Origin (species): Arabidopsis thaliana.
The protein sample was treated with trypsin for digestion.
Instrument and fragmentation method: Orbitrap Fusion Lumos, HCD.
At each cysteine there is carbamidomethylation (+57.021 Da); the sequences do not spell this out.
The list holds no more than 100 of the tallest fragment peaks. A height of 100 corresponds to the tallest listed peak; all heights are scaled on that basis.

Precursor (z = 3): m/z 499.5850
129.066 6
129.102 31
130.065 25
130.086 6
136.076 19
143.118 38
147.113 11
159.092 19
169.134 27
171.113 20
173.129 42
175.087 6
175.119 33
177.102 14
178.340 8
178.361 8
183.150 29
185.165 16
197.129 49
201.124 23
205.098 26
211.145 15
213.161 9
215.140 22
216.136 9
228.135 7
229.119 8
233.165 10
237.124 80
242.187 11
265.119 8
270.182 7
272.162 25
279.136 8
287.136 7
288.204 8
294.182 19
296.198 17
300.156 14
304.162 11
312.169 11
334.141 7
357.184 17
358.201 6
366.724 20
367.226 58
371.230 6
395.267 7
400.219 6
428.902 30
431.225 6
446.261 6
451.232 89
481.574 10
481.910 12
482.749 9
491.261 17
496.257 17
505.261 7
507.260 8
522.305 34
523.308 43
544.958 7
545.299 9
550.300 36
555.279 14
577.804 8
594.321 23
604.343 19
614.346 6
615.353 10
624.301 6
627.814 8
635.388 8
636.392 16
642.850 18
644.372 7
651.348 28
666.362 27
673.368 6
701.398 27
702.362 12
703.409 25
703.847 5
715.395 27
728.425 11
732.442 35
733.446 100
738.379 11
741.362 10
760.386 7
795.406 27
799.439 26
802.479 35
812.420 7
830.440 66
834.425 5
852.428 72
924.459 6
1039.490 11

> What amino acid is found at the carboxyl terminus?
Arginine [R].

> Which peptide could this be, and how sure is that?
EISKDWSTVFER
How sure: confident, 99%

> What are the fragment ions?
y1 at 175.119 | y2 at 304.162 | y3 at 451.232 | y4 at 550.300 | y5 at 651.348 | y6 at 738.379 | y7 at 924.459 | y8 at 1039.490 | y10^2 at 627.814 | y2-17 at 287.136 | b5-18 at 555.279 | b6-18 at 741.362 | a2 at 215.140 | Imm-W at 159.092

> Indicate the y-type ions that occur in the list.
y1, y2, y3, y4, y5, y6, y7, y8 and y10.